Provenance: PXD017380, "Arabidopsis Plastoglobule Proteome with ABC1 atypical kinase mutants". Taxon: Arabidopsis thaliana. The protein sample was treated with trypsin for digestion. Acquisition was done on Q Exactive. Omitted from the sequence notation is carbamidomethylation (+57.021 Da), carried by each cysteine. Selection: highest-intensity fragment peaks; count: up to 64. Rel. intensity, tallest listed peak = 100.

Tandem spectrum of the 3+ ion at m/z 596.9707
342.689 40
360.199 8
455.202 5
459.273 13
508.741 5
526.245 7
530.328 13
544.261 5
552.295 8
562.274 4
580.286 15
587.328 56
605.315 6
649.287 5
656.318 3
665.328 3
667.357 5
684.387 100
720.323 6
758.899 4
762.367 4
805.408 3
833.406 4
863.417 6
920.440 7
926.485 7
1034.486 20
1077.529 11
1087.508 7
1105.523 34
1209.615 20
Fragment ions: 580.286 [y4], 863.417 [y6], 526.245 [y8^2], 667.357 [b7], 926.485 [b10], 1209.615 [b12], 605.315 [b12^2], 562.274 [y4-H2O], 1034.486 [y8-NH3], 1105.523 [y9-NH3]
Suggested sequence: TPPRGTGASTWPYQNR
P(correct): 75%
Alternative assignments: anything else (confidence 25%)